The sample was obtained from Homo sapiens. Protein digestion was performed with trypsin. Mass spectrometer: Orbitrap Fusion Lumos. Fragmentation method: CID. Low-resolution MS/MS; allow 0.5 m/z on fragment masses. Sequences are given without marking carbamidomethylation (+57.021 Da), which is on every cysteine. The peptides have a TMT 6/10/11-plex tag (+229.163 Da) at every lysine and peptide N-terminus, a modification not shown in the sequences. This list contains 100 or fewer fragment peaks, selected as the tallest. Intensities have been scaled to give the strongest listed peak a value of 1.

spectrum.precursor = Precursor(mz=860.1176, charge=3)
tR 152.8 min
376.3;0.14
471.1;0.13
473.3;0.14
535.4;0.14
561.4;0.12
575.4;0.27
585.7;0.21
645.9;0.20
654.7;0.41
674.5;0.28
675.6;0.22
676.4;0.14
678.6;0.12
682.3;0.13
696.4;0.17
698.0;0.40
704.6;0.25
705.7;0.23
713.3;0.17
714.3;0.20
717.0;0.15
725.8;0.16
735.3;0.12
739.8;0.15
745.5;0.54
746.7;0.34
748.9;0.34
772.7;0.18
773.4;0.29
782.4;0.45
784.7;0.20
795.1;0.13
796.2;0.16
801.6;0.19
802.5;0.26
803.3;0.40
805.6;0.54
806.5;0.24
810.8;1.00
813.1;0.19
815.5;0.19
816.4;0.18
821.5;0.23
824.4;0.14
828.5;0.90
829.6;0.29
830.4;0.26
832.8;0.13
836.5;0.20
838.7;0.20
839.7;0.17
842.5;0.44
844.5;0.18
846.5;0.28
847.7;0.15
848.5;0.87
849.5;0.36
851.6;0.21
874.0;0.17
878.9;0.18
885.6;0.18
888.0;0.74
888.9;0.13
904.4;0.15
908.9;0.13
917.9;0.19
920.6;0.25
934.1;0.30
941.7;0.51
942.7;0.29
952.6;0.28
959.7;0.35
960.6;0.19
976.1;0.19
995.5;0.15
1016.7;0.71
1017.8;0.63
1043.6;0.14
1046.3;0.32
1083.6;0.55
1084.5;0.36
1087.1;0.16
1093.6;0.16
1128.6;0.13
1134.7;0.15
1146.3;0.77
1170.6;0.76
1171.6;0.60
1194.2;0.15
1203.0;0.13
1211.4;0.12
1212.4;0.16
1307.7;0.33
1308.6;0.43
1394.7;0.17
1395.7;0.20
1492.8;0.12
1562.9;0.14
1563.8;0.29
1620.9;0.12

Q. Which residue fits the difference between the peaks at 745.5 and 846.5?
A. The peaks are 101.0 apart, matching threonine (T) with residue mass 101.0.

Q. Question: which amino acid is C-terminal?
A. Arginine, written R.

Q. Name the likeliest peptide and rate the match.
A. TIMVATLGPASHSYDESLSTLR - 0.99

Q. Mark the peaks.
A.
mz,ion
575.4,b3+
654.7,y11++
674.5,b4+
698.0,y12++
745.5,b5+
748.9,b13++
805.6,y7+
806.5,y7+ iso1
810.8,y15++
846.5,b6+
847.7,b6+ iso1
920.6,y8+
941.7,b7-H2O+
942.7,b7-H2O+ iso1
959.7,b7+
960.6,b7+ iso1
995.5,b17++
1016.7,b8+
1083.6,y9+
1084.5,y9+ iso1
1146.3,b20++
1170.6,y10+
1171.6,y10+ iso1
1307.7,y11+
1394.7,y12+
1562.9,y14+

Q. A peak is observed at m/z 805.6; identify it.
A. Ion: y7+. m/z: 805.6. Corresponds to the last 7 residues (ESLSTLR), charge 1+.

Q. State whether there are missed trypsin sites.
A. Zero.